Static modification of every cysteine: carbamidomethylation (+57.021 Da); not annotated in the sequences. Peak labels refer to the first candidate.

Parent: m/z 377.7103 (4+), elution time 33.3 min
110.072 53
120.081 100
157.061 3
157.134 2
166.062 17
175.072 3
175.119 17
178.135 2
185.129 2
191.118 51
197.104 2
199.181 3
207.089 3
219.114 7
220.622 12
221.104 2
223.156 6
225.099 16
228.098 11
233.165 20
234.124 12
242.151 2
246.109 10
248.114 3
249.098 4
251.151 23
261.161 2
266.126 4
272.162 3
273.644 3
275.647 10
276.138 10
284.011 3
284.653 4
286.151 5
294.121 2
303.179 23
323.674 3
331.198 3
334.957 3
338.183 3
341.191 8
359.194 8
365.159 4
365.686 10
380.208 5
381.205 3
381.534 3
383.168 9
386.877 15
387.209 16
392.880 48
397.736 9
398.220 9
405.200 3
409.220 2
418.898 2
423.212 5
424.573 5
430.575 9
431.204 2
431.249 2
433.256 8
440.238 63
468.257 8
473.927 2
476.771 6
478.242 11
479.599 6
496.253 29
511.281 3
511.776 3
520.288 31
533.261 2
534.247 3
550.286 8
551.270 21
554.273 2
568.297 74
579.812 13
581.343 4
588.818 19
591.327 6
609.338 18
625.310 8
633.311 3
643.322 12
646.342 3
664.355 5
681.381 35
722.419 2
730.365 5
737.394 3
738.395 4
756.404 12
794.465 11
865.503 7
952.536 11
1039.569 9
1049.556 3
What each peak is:
110.072 immonium H
120.081 immonium F
157.061 int SS-H2O
157.134 int AL-CO
175.072 int SS
175.119 y1
185.129 int AL
191.118 a2
197.104 int HS-CO
207.089 int HS-H2O
219.114 b2
220.622 y3^2+
223.156 int IH-CO
225.099 int HS
228.098 int SSA-H2O
233.165 int FI-CO
242.151 int IQ
246.109 int SSA
251.151 int IH
261.161 int FI
266.126 int QH
272.162 int SAL
276.138 y4-NH3^2+
284.653 y4^2+
286.151 y2-NH3
303.179 y2
338.183 int IHS
341.191 y5^2+
359.194 int SSAL
383.168 int HSSA
392.880 y10^3+
397.736 y6^2+
398.220 int FIH
423.212 y3-NH3
430.575 y11^3+
433.256 y7^2+
440.238 y3
468.257 y8-NH3^2+
476.771 y8^2+
479.599 y12^3+
511.281 y9-H2O^2+
511.776 y9-NH3^2+
520.288 y9^2+
550.286 y4-H2O
551.270 y4-NH3
568.297 y4
579.812 y10-H2O^2+
588.818 y10^2+
625.310 b6-H2O
643.322 b6
664.355 y5-NH3
681.381 y5
794.465 y6
865.503 y7
952.536 y8
1039.569 y9
Proposed peptides:
* AFIHSSALIQHQR 0.99
Mods: none
Elemental formula: C67H106N22O18
Share of listed intensity explained: 77%

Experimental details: The sample was prepared from Homo sapiens. Proteins were digested with trypsin. The fragments were produced by HCD.